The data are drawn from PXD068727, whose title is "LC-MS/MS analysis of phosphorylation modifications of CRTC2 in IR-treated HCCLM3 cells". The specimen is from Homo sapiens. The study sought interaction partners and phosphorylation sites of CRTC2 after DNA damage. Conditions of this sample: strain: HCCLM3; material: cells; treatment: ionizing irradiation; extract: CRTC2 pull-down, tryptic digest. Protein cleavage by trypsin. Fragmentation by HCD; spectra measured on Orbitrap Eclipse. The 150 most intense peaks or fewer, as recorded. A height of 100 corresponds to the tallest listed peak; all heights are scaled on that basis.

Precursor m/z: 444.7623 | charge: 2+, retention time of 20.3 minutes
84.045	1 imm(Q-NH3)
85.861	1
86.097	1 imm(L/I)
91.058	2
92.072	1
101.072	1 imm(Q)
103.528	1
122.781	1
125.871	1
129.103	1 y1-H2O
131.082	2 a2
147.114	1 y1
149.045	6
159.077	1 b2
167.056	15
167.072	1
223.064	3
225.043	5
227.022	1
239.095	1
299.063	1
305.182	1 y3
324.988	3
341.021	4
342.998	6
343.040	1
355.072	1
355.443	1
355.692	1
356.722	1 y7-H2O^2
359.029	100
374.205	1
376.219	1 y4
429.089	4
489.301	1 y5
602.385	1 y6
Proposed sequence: SAQLIASAK
Estimated confidence: probable
Modified residues: none
Molecular formula: C38H69N11O13
Calculated mass: 887.5076 Da
Precursor error: +2.7 ppm
Intensity explained: 8%
Source protein: E3 ubiquitin-protein ligase RNF213 (RNF213, Q63HN8)
Position in protein: 3387-3395
Species: Homo sapiens